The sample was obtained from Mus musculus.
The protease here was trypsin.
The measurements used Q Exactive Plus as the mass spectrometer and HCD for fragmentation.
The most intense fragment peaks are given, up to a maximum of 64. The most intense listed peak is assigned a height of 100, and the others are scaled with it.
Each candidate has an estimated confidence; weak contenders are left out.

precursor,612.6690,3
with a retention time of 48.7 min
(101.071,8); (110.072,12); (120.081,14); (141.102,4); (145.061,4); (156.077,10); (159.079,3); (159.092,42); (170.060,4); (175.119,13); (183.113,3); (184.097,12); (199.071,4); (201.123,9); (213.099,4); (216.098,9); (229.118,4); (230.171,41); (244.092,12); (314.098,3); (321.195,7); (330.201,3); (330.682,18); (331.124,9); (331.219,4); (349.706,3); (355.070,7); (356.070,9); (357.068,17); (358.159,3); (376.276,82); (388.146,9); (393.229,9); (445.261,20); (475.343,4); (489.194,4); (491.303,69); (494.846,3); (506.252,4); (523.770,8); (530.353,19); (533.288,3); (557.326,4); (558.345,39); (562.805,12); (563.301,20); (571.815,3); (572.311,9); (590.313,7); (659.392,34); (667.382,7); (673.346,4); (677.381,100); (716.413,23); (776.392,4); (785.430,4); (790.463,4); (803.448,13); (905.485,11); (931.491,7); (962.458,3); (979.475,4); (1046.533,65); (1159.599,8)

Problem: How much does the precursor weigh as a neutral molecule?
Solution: Take the m/z, subtract 1.00728, multiply what remains by 3, and you get 1834.985 Da.

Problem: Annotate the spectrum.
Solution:
376.276	y1+ +K(+229.16)
491.303	y2+ +D
677.381	y3+ +W
790.463	y4+ +I
905.485	y5+ +D
331.219	b1+ +(+229.16)-T
445.261	b2+ +N
558.345	b3+ +I
659.392	b4+ +T
716.413	b5+ +G
803.448	b6+ +S
931.491	b7+ +Q
1046.533	b8+ +D
1159.599	b9+ +I
330.682	y3-NH3++
785.430	b6-H2O+
530.353	a3+
145.061	int. GS
201.123	int. DI-CO
216.098	int. SQ
229.118	int. DI
244.092	int. QD
331.124	int. SQD
388.146	int. GSQD
101.071	imm(Q)
159.092	imm(W)
230.171	whole tag

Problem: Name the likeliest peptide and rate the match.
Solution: (+229.16)-TNITGSQDIWDK(+229.16) (0.99)

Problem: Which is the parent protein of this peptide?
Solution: Estradiol 17-beta-dehydrogenase 2 (Hsd17b2, P51658), residues 268 to 279.

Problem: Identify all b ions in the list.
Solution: b1, b2, b3, b4, b5, b6, b7, b8 and b9.